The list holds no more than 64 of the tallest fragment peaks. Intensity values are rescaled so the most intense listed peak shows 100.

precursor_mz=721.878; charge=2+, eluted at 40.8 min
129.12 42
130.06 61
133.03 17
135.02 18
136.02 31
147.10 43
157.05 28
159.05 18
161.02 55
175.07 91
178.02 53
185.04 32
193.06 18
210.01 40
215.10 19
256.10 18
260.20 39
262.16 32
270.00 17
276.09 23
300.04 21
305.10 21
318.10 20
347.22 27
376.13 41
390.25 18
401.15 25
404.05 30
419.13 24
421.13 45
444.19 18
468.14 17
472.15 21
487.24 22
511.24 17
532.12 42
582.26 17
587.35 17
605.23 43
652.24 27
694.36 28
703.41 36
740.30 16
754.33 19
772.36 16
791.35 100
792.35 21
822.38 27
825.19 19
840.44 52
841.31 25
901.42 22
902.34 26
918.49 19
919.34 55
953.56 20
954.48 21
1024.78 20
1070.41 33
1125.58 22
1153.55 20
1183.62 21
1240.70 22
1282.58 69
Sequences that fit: {"TTDTAIHTDNLLK": "99%"}
Explained intensity: 37%
Backbone bonds with an ion: 10 of 12
Observed mass: 1441.741 Da
Specificity: one end was not made by the enzyme
What each peak is: 129.12 is y1-H2O, 130.06 is y1-NH3, 147.10 is y1, 175.07 is a2, 185.04 is b2-H2O, 260.20 is y2, 300.04 is b3-H2O, 318.10 is b3, 401.15 is b4-H2O, 419.13 is b4, 421.13 is y7^2 or b8^2, 472.15 is b5-H2O, 487.24 is y4, 703.41 is y6, 740.30 is b7, 840.44 is y7, 953.56 is y8, 1070.41 is b10, 1125.58 is y10, 1183.62 is b11, 1240.70 is y11

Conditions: Proteolytic enzyme: trypsin. The technique used to fragment the peptides was HCD. Expect fragment mass errors of up to 0.5 m/z.